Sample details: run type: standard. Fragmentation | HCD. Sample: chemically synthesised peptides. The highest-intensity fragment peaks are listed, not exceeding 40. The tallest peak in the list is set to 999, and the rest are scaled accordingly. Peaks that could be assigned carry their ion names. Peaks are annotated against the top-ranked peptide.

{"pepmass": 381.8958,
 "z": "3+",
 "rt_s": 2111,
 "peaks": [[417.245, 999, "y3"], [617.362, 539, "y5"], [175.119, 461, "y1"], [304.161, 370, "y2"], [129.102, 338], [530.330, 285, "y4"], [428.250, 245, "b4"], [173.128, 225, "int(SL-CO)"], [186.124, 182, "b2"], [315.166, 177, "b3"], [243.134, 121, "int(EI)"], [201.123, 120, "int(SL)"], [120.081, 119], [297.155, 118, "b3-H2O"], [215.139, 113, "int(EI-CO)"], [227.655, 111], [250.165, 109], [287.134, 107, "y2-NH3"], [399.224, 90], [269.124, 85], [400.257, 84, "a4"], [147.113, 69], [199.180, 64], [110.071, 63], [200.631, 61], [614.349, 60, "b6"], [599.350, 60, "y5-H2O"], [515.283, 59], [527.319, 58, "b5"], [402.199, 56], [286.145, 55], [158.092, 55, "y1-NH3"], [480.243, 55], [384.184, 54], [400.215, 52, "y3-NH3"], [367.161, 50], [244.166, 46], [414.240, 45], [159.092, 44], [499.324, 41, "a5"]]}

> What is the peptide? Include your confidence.
GKEIVSLLER (confidence 0.99)

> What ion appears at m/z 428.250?
m/z 428.250 is due to b4, that is, the first 4 residues (GKEI), charge 1+.